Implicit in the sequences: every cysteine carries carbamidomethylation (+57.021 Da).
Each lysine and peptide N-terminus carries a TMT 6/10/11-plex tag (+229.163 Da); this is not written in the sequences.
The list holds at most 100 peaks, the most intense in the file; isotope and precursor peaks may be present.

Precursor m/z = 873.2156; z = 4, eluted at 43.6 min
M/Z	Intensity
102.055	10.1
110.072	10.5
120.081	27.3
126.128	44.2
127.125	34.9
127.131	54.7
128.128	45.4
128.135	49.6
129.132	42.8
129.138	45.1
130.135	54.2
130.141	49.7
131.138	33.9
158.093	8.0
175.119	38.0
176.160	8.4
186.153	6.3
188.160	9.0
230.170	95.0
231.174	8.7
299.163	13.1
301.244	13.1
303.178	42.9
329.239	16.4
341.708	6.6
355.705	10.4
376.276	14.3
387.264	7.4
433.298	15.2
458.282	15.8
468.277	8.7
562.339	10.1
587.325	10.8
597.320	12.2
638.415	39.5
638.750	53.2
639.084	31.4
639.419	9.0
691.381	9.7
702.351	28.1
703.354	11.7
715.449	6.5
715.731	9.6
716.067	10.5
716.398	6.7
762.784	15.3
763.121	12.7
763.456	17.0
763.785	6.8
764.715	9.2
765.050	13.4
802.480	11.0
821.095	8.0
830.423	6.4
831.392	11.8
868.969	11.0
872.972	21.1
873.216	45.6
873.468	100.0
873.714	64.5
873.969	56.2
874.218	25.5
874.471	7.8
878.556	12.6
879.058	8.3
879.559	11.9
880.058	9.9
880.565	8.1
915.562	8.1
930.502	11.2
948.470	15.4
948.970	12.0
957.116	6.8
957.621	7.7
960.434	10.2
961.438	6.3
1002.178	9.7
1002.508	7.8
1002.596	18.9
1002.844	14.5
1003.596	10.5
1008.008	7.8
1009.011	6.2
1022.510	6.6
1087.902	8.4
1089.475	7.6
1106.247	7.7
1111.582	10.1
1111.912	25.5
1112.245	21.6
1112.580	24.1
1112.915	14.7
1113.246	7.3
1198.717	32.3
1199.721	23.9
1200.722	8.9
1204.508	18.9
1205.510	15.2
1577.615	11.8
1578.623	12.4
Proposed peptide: VEEDEEEDEEDKKPVSLSTQVVLR, probability 99%
Molecular formula: C141[13C]12H252N33[15N]3O55
Calculated mass: 3488.8342 Da
Mass error: -0.3 ppm
Cleavages seen: 16 of 23
Protein: SNF-related serine/threonine-protein kinase (Snrk, Q8VDU5)
Protein positions: 445-468
Protein's organism: Mus musculus
Observed mass: 3488.833 Da
Order taken from the database: E9-D11, P14-V15, T19-Q20, V21-L23
Identified fragments: 102.06 is imm E | 126.13 is reporter ion | 127.13 is reporter ion | 127.13 is reporter ion | 128.13 is reporter ion | 128.14 is reporter ion | 129.13 is reporter ion | 129.14 is reporter ion | 130.14 is reporter ion | 130.14 is reporter ion | 131.14 is reporter ion | 158.09 is y1-NH3 | 175.12 is y1 | 230.17 is intact tag | 231.17 is intact tag M+1 | 301.24 is a1 | 329.24 is b1 | 458.28 is b2 | 587.33 is b3 | 638.42 is y13(3+) | 638.75 is y13(3+) M+1 | 639.08 is y13(3+) M+2 | 639.42 is y13(3+) M+3 | 702.35 is b4 | 703.35 is b4 M+1 | 715.45 is y6 | 762.78 is y16(3+) | 763.12 is y16(3+) M+1 | 763.46 is y16(3+) M+2 | 763.79 is y16(3+) M+3 | 764.72 is b13(3+) | 765.05 is b13(3+) M+1 | 802.48 is y7 | 831.39 is b5 | 868.97 is p-NH3(4+) | 873.22 is p(4+) | 873.47 is p(4+) M+1 | 873.71 is p(4+) M+2 | 873.97 is p(4+) M+3 | 915.56 is y8 | 957.12 is y13(2+) | 957.62 is y13(2+) M+1 | 960.43 is b6 | 961.44 is b6 M+1 | 1002.18 is b20(3+) | 1002.51 is b20(3+) M+1 | 1002.60 is y9 | 1002.84 is b20(3+) M+2 | 1003.60 is y9 M+1 | 1089.48 is b7 | 1198.72 is y11 | 1199.72 is y11 M+1 | 1200.72 is y11 M+2 | 1204.51 is b8 | 1205.51 is b8 M+1 | 1577.62 is b11 | 1578.62 is b11 M+1

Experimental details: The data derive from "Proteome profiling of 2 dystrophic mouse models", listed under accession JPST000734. The analysed material came from Mus musculus. Conditions of this sample: strain: C57BL/6 background; material: tibialis anterior muscle; health: mixed: healthy and Duchenne muscular dystrophy models; time: 80 weeks of age; multiplexed genotypes: wild type, mdx, mdx52 (3 mice each); fraction: IEF fraction 25. For digestion, trypsin was used. Which instrument and fragmentation? Q Exactive and HCD.